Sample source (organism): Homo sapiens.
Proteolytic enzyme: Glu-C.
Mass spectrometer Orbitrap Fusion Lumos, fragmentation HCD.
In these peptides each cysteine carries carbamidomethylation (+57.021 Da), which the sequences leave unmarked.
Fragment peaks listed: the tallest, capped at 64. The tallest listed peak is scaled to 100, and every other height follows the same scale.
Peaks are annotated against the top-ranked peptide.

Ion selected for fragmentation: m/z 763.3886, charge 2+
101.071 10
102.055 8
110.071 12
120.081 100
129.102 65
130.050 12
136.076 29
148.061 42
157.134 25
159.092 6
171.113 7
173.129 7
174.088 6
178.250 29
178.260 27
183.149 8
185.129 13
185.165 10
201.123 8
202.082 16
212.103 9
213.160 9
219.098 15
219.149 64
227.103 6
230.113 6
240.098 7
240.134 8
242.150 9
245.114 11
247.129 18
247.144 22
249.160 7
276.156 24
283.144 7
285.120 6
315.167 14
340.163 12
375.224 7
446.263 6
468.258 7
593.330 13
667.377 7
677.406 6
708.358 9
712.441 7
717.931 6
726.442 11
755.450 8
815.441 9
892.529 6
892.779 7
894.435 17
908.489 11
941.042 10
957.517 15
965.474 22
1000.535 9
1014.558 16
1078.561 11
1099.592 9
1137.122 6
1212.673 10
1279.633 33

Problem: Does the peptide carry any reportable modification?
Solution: No.

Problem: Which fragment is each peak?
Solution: 102.06 imm. E; 120.08 imm. F; 130.05 y1-18; 148.06 y1; 159.09 imm. W; 219.15 a2; 247.14 b2; 276.16 y2; 315.17 int(SNL); 375.22 y3; 446.26 y4; 593.33 y5; 708.36 y6; 894.44 y7; 965.47 y8; 1078.56 y9; 1279.63 y11

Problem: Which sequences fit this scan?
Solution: FVSNLAWDFAVKE (very high, 99%)